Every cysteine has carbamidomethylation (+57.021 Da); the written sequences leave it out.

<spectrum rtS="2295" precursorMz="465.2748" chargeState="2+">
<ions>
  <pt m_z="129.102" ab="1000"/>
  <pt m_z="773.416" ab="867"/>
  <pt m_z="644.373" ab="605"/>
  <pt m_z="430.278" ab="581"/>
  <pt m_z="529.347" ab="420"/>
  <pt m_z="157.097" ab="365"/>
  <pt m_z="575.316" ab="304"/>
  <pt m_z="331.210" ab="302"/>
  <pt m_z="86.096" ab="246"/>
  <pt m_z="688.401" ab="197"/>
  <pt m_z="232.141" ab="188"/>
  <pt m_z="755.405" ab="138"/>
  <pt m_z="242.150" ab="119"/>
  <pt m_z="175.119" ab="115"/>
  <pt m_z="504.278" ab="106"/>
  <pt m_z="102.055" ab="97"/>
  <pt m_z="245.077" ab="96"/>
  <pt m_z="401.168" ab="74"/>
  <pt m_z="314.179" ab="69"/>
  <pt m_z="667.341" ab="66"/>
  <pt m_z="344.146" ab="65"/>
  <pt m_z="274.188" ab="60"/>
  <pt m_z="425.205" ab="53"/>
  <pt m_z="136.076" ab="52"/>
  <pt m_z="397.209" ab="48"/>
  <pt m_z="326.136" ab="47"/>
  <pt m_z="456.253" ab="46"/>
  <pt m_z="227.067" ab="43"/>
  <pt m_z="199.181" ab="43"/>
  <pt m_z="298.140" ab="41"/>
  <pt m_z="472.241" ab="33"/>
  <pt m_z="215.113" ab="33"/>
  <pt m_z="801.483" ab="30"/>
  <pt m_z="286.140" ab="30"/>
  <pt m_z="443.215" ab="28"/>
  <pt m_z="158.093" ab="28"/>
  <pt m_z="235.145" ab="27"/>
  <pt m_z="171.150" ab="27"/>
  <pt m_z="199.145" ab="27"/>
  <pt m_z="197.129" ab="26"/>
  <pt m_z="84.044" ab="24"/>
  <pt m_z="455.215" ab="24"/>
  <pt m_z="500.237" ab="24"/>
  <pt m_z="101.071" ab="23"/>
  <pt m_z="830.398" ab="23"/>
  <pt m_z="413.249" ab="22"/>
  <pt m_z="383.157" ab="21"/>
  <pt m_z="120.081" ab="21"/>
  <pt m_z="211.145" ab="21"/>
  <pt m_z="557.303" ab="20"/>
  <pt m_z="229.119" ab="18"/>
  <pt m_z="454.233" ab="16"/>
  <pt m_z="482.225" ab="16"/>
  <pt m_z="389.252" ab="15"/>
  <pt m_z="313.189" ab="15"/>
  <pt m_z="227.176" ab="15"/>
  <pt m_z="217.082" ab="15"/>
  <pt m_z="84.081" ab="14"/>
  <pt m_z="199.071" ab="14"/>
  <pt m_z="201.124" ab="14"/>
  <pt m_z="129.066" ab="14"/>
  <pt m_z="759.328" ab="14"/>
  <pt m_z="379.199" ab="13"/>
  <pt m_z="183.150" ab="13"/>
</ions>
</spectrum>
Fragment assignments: 575.316 is y5 | 86.096 is immonium L/I | 688.401 is y6 | 242.150 is b3 | 175.119 is y1 | 504.278 is y4 | 102.055 is immonium E | 274.188 is y2 | 801.483 is y7 | 158.093 is y1-NH3 | 84.044 is immonium E-H2O | 101.071 is a2 | 557.303 is y5-H2O | 129.066 is b2
Interpretation: GALLATEVR - firm, 99%
Chemical formula: C40H72N12O13
Monoisotopic mass: 928.5342 Da
Error: +0.9 ppm
Explained intensity: 19%
Bond coverage: 6 of 8
Observed mass: 928.535 Da
Probably co-isolated: GVEDVVVGR (2+), giving 157.097 is b2 | 232.141 is y2 | 286.140 is b3 | 331.210 is y3 | 401.168 is b4 | 430.278 is y4 | 500.237 is b5 | 529.347 is y5 | 644.373 is y6 | 773.416 is y7

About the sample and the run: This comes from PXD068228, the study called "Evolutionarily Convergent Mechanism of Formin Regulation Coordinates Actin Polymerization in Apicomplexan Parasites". Sample organism: Toxoplasma gondii ME49. The sample: strain: ME49; extract: in-gel tryptic digest. Digestion enzyme: trypsin. Tandem mass spectra were obtained on Orbitrap Eclipse.